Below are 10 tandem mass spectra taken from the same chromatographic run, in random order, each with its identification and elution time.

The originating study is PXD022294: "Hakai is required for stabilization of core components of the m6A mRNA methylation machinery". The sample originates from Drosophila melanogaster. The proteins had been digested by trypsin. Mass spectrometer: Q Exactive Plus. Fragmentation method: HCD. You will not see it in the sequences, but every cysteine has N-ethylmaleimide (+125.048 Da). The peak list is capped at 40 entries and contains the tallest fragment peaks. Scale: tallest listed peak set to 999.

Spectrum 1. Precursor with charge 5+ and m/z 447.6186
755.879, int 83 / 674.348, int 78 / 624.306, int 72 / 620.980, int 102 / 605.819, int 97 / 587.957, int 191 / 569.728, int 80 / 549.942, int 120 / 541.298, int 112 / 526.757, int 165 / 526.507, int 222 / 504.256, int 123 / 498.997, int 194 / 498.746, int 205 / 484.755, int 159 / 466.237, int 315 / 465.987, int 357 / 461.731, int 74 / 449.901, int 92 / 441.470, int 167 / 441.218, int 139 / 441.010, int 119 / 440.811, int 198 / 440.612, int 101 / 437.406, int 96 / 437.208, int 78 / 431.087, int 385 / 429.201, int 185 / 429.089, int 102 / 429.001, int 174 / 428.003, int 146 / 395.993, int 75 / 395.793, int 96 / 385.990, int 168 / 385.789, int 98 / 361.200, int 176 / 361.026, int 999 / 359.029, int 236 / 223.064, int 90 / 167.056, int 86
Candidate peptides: {"NQMVNHYHEIKDREHQR": 0.99}
Fragment ions:
| m/z | ion |
|---|---|
| 361.20 | y(8) 3+ |
| 449.90 | y(10) 3+ |
| 484.76 | y(7) 2+ |
| 504.26 | y(11) 3+ |
| 541.30 | y(8) 2+ |
| 549.94 | y(12) 3+ |
| 587.96 | y(13) 3+ |
| 605.82 | y(9) 2+ |
| 620.98 | y(14) 3+ |
| 674.35 | y(10) 2+ |
| 755.88 | y(11) 2+ |
RT: 37.2 min

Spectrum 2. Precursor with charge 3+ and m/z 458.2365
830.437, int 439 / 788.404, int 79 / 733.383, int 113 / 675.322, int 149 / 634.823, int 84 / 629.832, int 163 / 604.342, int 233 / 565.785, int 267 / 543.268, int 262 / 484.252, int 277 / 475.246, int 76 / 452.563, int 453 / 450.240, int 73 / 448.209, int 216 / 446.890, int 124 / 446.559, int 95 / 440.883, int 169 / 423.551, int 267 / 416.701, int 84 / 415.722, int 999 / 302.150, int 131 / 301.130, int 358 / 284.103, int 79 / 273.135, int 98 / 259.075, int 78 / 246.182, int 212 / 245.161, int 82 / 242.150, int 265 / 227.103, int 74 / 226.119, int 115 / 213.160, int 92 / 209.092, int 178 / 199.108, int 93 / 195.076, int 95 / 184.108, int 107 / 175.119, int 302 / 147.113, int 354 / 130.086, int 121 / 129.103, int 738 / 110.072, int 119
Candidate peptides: {"NKYHPEDSVKR": 0.99}
Fragment ions:
| m/z | ion |
|---|---|
| 110.07 | imm. H |
| 175.12 | y(1) |
| 199.11 | PE-CO internal |
| 209.09 | PE-H2O internal |
| 226.12 | b(2)-NH3 |
| 227.10 | PE internal |
| 245.16 | y(4) 2+ |
| 273.14 | YH-CO internal |
| 301.13 | YH internal |
| 415.72 | y(7) 2+ |
| 452.56 | p-NH3 3+ |
| 475.25 | y(8)-H2O 2+ |
| 484.25 | y(8) 2+ |
| 543.27 | b(4) |
| 565.79 | y(9) 2+ |
| 604.34 | y(5) |
| 629.83 | y(10) 2+ |
| 733.38 | y(6) |
| 830.44 | y(7) |
RT: 18.8 min

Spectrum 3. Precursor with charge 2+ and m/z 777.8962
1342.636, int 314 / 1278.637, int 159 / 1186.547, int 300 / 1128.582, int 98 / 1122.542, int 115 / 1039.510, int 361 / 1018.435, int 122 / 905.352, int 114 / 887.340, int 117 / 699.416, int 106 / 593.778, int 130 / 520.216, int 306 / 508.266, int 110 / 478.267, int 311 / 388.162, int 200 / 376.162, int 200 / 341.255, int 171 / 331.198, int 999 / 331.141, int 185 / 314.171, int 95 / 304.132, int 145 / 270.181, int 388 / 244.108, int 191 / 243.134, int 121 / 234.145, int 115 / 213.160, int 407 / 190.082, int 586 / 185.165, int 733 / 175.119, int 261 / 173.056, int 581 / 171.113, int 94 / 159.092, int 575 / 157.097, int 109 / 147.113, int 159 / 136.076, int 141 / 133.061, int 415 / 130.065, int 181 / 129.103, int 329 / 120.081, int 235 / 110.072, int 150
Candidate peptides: {"IVGVM[Oxidation]GEDFLFPSK": 0.99}
Fragment ions:
| m/z | ion |
|---|---|
| 120.08 | imm. F |
| 129.10 | y(1)-H2O |
| 147.11 | y(1) |
| 157.10 | VG internal |
| 185.17 | a(2) |
| 213.16 | b(2) |
| 234.15 | y(2) |
| 270.18 | b(3) |
| 304.13 | GVM[Oxidation] internal |
| 314.17 | y(3)-NH3 |
| 331.20 | y(3) |
| 478.27 | y(4) |
| 593.78 | y(10) 2+ |
| 1039.51 | y(9) |
| 1122.54 | y(10)-CH4SO |
| 1186.55 | y(10) |
| 1278.64 | y(12)-CH4SO |
| 1342.64 | y(12) |
RT: 174.4 min

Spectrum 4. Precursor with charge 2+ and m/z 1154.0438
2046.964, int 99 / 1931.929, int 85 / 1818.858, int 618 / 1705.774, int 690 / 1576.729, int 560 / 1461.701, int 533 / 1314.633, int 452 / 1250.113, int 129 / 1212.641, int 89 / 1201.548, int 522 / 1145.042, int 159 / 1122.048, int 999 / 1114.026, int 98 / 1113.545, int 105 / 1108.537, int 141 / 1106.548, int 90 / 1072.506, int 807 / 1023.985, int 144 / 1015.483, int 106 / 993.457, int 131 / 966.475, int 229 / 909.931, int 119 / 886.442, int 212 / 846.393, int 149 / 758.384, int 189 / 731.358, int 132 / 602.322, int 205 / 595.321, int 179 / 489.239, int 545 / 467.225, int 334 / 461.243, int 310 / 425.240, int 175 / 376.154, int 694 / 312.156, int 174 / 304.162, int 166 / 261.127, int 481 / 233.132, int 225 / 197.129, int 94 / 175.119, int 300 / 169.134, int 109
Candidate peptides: {"M[Oxidation]LDILEDFLEGEQYKYER": 0.99}
Fragment ions:
| m/z | ion |
|---|---|
| 175.12 | y(1) |
| 197.13 | b(2)-CH4SO |
| 233.13 | a(2) |
| 261.13 | b(2) |
| 304.16 | y(2) |
| 312.16 | b(3)-CH4SO |
| 376.15 | b(3) |
| 425.24 | b(4)-CH4SO |
| 461.24 | a(4) |
| 467.23 | y(3) |
| 489.24 | b(4) |
| 595.32 | y(4) |
| 602.32 | b(5) |
| 731.36 | b(6) |
| 758.38 | y(5) |
| 846.39 | b(7) |
| 886.44 | y(6) |
| 909.93 | y(14) 2+ |
| 966.48 | y(15) 2+ |
| 993.46 | b(8) |
| 1015.48 | y(7) |
| 1023.99 | y(16) 2+ |
| 1072.51 | y(8) |
| 1106.55 | b(9) |
| 1122.05 | p-CH4SO 2+ |
| 1145.04 | p-H2O 2+ |
| 1201.55 | y(9) |
| 1314.63 | y(10) |
| 1461.70 | y(11) |
| 1576.73 | y(12) |
| 1705.77 | y(13) |
| 1818.86 | y(14) |
| 1931.93 | y(15) |
| 2046.96 | y(16) |
RT: 212.3 min

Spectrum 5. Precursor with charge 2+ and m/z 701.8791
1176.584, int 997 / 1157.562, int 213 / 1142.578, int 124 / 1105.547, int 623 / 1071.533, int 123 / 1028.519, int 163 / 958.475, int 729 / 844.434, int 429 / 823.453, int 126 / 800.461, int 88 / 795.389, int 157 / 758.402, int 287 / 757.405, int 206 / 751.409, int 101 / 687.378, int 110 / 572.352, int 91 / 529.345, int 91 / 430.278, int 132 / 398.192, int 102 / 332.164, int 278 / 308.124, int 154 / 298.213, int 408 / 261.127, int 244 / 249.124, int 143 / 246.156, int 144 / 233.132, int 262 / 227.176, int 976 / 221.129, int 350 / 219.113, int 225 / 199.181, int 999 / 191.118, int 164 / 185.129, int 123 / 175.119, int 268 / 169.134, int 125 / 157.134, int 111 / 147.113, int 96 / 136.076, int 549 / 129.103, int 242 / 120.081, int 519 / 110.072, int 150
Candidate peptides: {"ILAFNSCVAIAR": 0.99}
Fragment ions:
| m/z | ion |
|---|---|
| 120.08 | imm. F |
| 157.13 | LA-CO internal |
| 175.12 | y(1) |
| 185.13 | LA internal |
| 191.12 | AF-CO internal |
| 199.18 | a(2) |
| 219.11 | AF internal |
| 227.18 | b(2) |
| 246.16 | y(2) |
| 298.21 | b(3) |
| 430.28 | y(4) |
| 529.35 | y(5) |
| 757.41 | y(6) |
| 844.43 | y(7) |
| 958.48 | y(8) |
| 1105.55 | y(9) |
| 1176.58 | y(10) |
RT: 177.9 min

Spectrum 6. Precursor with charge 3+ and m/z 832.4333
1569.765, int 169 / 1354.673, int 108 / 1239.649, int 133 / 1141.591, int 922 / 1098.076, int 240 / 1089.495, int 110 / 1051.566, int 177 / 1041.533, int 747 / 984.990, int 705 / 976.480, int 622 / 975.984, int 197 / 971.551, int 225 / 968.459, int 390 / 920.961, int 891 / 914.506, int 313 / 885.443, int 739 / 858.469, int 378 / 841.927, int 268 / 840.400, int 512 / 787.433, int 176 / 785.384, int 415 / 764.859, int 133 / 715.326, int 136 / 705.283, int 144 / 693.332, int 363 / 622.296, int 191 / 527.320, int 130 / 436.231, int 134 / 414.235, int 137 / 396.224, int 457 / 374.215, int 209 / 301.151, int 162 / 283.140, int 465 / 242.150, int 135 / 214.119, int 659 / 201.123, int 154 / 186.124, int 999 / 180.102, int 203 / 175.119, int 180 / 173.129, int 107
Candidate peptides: {"NVSLLQASLSQDSTHGQELLAQR": 0.99}
Fragment ions:
| m/z | ion |
|---|---|
| 173.13 | SL-CO internal |
| 175.12 | y(1) |
| 186.12 | a(2) |
| 201.12 | SL internal |
| 214.12 | b(2) |
| 242.15 | LQ internal |
| 283.14 | b(3)-H2O |
| 301.15 | b(3) |
| 374.22 | y(3) |
| 396.22 | b(4)-H2O |
| 414.24 | b(4) |
| 527.32 | b(5) |
| 785.38 | y(14) 2+ |
| 841.93 | y(15) 2+ |
| 885.44 | y(16) 2+ |
| 914.51 | y(8) |
| 920.96 | y(17) 2+ |
| 975.98 | y(18)-H2O 2+ |
| 976.48 | y(18)-NH3 2+ |
| 984.99 | y(18) 2+ |
| 1041.53 | y(19) 2+ |
| 1051.57 | y(9) |
| 1098.08 | y(20) 2+ |
| 1141.59 | y(21) 2+ |
| 1239.65 | y(11) |
| 1354.67 | y(12) |
| 1569.77 | y(14) |
RT: 160.9 min

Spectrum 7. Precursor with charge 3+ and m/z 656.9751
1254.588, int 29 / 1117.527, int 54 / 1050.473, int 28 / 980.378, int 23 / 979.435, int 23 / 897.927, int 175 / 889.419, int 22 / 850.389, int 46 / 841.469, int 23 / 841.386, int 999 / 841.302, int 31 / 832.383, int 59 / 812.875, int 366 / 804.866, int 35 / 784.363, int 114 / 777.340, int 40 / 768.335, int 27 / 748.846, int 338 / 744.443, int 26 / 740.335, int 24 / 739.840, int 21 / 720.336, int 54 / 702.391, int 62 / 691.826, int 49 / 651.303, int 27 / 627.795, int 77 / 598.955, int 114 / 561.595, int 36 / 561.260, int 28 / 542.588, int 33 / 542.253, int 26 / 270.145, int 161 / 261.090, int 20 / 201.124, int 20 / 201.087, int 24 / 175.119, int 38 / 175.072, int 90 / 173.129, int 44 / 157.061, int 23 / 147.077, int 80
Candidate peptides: {"SSLGGAGGGAHGENDGENVRK": 0.99}
Fragment ions:
| m/z | ion |
|---|---|
| 147.08 | a(2) |
| 157.06 | b(2)-H2O |
| 173.13 | SL-CO internal |
| 175.07 | b(2) |
| 201.12 | SL internal |
| 270.15 | b(3)-H2O |
| 561.26 | y(18) 3+ |
| 561.60 | y(18) 3+ M+1 |
| 598.96 | y(19) 3+ |
| 627.80 | y(11) 2+ |
| 651.30 | p-NH3 3+ |
| 691.83 | y(13) 2+ |
| 702.39 | y(6) |
| 720.34 | y(14) 2+ |
| 739.84 | y(15)-H2O 2+ |
| 740.34 | y(15)-NH3 2+ |
| 748.85 | y(15) 2+ |
| 784.36 | y(16) 2+ |
| 812.88 | y(17) 2+ |
| 832.38 | y(18)-H2O 2+ |
| 841.39 | y(18) 2+ |
| 889.42 | y(19)-NH3 2+ |
| 897.93 | y(19) 2+ |
| 1117.53 | y(10) |
| 1254.59 | y(11) |
RT: 28.4 min

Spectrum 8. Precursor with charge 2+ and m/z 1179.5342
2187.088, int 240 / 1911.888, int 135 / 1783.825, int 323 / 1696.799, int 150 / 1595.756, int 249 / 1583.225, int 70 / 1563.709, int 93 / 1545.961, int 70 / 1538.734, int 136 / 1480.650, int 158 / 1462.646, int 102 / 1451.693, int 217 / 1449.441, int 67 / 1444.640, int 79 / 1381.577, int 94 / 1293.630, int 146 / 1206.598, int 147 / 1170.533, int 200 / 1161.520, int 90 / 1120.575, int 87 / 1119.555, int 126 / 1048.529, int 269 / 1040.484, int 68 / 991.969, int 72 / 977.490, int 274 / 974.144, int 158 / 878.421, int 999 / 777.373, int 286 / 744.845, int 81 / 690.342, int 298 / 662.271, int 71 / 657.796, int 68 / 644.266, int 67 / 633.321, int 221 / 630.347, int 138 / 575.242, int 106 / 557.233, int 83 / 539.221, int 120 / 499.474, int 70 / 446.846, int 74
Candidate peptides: {"SSSGGAGASTGSGTSSAAVTSGPGSGSTK": 0.99}
Fragment ions:
| m/z | ion |
|---|---|
| 557.23 | b(8)-H2O |
| 575.24 | b(8) |
| 633.32 | y(7) |
| 644.27 | b(9)-H2O |
| 662.27 | b(9) |
| 690.34 | y(8) |
| 777.37 | y(9) |
| 878.42 | y(10) |
| 977.49 | y(11) |
| 991.97 | y(24) 2+ |
| 1040.48 | y(26)-NH3 2+ |
| 1048.53 | y(12) |
| 1119.56 | y(13) |
| 1170.53 | p-H2O 2+ |
| 1206.60 | y(14) |
| 1293.63 | y(15) |
| 1381.58 | b(18) |
| 1451.69 | y(17) |
| 1462.65 | b(19)-H2O |
| 1480.65 | b(19) |
| 1538.73 | y(18) |
| 1595.76 | y(19) |
| 1696.80 | y(20) |
| 1783.83 | y(21) |
| 1911.89 | y(23) |
RT: 45.7 min

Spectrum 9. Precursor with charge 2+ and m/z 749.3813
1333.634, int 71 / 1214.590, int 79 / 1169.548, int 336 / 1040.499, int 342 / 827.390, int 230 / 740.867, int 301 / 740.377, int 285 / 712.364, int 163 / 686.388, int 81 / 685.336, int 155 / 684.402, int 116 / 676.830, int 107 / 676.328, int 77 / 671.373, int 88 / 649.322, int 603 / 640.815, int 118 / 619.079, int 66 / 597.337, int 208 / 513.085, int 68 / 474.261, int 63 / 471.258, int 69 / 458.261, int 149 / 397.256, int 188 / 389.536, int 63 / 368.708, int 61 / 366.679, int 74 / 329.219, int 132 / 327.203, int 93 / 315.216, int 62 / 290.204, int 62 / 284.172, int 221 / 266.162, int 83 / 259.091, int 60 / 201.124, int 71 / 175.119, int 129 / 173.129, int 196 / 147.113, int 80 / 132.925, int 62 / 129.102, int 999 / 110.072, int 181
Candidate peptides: {"SLKENVDDAELHK": 0.99}
Fragment ions:
| m/z | ion |
|---|---|
| 110.07 | imm. H |
| 129.10 | y(1)-H2O |
| 147.11 | y(1) |
| 173.13 | a(2) |
| 201.12 | b(2) |
| 266.16 | y(2)-H2O |
| 284.17 | y(2) |
| 329.22 | b(3) |
| 397.26 | y(3) |
| 458.26 | b(4) |
| 471.26 | KENV internal |
| 597.34 | y(5) |
| 640.82 | y(11)-NH3 2+ |
| 649.32 | y(11) 2+ |
| 671.37 | b(6) |
| 676.33 | b(12) 2+ |
| 676.83 | b(12) 2+ M+1 |
| 712.36 | y(6) |
| 740.38 | p-H2O 2+ |
| 740.87 | p-NH3 2+ |
| 827.39 | y(7) |
| 1040.50 | y(9) |
| 1169.55 | y(10) |
| 1214.59 | b(11) |
| 1333.63 | b(12)-H2O |
RT: 57.1 min

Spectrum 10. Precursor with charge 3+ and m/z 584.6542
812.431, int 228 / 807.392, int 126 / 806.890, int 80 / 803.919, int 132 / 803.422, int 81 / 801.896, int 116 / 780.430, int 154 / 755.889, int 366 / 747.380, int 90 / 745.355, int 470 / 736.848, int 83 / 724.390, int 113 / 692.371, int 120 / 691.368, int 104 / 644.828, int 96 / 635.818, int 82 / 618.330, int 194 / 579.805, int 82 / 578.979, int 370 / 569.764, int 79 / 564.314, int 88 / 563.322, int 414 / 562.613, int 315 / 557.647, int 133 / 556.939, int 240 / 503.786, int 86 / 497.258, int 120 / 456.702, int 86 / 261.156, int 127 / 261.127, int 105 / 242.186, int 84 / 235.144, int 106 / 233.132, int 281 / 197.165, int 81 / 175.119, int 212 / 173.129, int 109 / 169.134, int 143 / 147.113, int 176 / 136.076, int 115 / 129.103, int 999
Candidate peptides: {"KLEAEIKGHQPM[Oxidation]INK": 0.99}
Fragment ions:
| m/z | ion |
|---|---|
| 129.10 | y(1)-H2O |
| 147.11 | y(1) |
| 242.19 | b(2) |
| 261.16 | y(2) |
| 503.79 | b(9) 2+ |
| 563.32 | p-CH4SO 3+ |
| 578.98 | p-NH3 3+ |
| 618.33 | y(5) |
| 691.37 | y(12) 2+ |
| 747.38 | y(13)-NH3 2+ |
| 755.89 | y(13) 2+ |
| 780.43 | y(14)-CH4SO 2+ |
| 803.42 | b(14) 2+ |
| 803.92 | y(14)-NH3 2+ |
| 812.43 | y(14) 2+ |
RT: 59.5 min